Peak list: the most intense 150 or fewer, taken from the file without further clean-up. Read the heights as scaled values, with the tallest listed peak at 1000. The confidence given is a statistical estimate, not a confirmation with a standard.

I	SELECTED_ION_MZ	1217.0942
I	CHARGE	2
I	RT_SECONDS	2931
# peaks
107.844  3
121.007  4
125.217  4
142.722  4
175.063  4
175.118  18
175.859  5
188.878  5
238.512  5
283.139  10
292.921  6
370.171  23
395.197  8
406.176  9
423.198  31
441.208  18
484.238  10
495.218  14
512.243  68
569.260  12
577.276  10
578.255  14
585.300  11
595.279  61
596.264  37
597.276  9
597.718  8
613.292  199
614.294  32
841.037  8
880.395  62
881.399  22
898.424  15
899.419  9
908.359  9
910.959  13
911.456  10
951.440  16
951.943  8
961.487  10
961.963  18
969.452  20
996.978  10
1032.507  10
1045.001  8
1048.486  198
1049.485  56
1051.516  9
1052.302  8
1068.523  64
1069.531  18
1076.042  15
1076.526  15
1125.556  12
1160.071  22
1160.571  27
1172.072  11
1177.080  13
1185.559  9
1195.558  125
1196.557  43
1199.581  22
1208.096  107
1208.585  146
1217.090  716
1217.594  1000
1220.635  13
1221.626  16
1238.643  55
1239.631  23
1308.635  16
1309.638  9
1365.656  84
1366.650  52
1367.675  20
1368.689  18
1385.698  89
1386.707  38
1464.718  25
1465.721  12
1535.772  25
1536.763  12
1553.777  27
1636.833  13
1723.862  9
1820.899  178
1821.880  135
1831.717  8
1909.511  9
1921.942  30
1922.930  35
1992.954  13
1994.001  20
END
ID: NPASAATPSTAVGLFPAPTEC[+57.0215]FAR [very strong]
Formula: C107H165N29O34S; Calculated monoisotopic mass: 2432.1794 Da; Share of listed intensity explained: 87%; Measured neutral mass: 2432.174 Da; Residues the ladder does not order: P2-A3, P18-A23
Fragment assignments:
- y1, 175.118
- y7, 880.395
- y8, 951.440
- y9, 1048.486
- y10, 1195.558
- y11, 1308.635
- y12, 1365.656
- y13, 1464.718
- y14, 1535.772
- y15, 1636.833
- y16, 1723.862
- y17, 1820.899
- y17^2, 910.959
- y18, 1921.942
- y18^2, 961.487
- y19, 1992.954
- y19^2, 996.978
- y20^2, 1032.507
- y21^2, 1076.042
- y23^2, 1160.071
- b3, 283.139
- b4, 370.171
- b5, 441.208
- b6, 512.243
- b7, 613.292
- b10, 898.424
- b11, 969.452
- b12, 1068.523
- b13, 1125.556
- b14, 1238.643
- b15, 1385.698
- b17, 1553.777
- b5-H2O, 423.198
- b6-NH3, 495.218
- b7-H2O, 595.279
- b7-NH3, 596.264
- b12-NH3, 1051.516
- b14-H2O, 1220.635
- b14-NH3, 1221.626
- b15-H2O, 1367.675
- a7, 585.300
- precursor-H2O^2, 1208.096
- precursor^2, 1217.090
- b7 iso1, 614.294
- y7 iso1, 881.399
- b10 iso1, 899.419
- y17^2 iso1, 911.456
- y9 iso1, 1049.485
- b12 iso1, 1069.531
- y23^2 iso1, 1160.571
- y10 iso1, 1196.557
- precursor^2 iso1, 1217.594
- y11 iso1, 1309.638
- y12 iso1, 1366.650
- b15-H2O iso1, 1368.689
- b15 iso1, 1386.707
- y13 iso1, 1465.721
- y14 iso1, 1536.763
- y18 iso1, 1922.930

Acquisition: Sample conditions: run type: standard. Fragmentation: HCD. Material: synthetic peptides.